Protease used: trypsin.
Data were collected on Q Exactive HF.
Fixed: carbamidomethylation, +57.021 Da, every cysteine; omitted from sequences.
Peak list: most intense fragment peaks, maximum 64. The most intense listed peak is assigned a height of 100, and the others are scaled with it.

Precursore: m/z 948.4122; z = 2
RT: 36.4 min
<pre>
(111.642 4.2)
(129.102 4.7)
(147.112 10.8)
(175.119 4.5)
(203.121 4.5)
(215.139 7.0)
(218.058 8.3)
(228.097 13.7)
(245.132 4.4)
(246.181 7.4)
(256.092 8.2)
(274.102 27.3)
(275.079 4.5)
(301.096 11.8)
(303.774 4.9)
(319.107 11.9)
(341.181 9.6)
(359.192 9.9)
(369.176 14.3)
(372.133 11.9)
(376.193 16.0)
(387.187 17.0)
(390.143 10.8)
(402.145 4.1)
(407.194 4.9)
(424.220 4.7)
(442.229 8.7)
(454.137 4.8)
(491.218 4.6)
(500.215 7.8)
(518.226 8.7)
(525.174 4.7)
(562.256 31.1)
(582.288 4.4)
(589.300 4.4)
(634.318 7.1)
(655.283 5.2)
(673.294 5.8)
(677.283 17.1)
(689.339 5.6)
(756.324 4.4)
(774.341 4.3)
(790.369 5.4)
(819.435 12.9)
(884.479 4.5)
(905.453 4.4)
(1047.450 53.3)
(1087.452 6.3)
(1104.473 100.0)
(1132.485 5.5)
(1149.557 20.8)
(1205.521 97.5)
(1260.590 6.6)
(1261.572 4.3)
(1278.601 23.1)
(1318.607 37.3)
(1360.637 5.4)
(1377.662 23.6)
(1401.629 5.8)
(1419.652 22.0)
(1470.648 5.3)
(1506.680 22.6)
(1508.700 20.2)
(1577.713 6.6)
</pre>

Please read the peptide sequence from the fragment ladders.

Taking the precursor at m/z 948.4122 with its charge of 2+, we get a neutral mass of 1894.810 Da.

y ladder from the C-terminus, baseline water + proton = 19.018:
y1 175.119: +156.101 = R
y3 376.193: +201.074 = maybe N + S; order not shown
y4 491.218: +115.025 = D
y5 562.256: +71.038 = A
y6 677.283: +115.027 = D
y7 790.369: +113.086 = L/I
y9 1047.450: +257.081 = maybe C(+57.02) + P; order not shown
y10 1104.473: +57.023 = G
y11 1205.521: +101.048 = T
y12 1318.607: +113.086 = L/I
y13 1419.652: +101.045 = T
y14 1506.680: +87.028 = S
y15 1577.713: +71.033 = A
Last y ion to whole peptide (MH+): 318.10 = an unassigned stretch

b series, N-terminal end first, starting from the mass of a proton (1.007):
b2 218.058: +217.051 = maybe C(+57.02) + G; order not shown
b3 319.107: +101.049 = T
b4 390.143: +71.036 = A

The steps fix [217.051 Da]TASTLTG[257.081 Da]LDAD[201.074 Da]R, where a mass stands for residues that they leave open. Read L as L or I.

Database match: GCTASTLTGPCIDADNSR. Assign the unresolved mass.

GC[+57.0215] accounts for the 217.051 gap (calc. 217.052).
PC[+57.0215] accounts for the 257.081 gap (calc. 257.083).
NS accounts for the 201.074 gap (calc. 201.075).
The whole peptide comes to 1894.815 Da, against 1894.810 measured.

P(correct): 99%
Explained peaks:
mz,ion
1104.473,y10
1205.521,y11
1047.450,y9
1318.607,y12
562.256,y5
1506.680,y14
1419.652,y13
677.283,y6
376.193,y3
319.107,b3
372.133,b4-H2O
301.096,b3-H2O
390.143,b4
218.058,b2
215.139,int TL
1577.713,y15
1087.452,y10-NH3
673.294,b7-H2O
1401.629,y13-H2O
790.369,y7
491.218,y4
175.119,y1
774.341,b8-H2O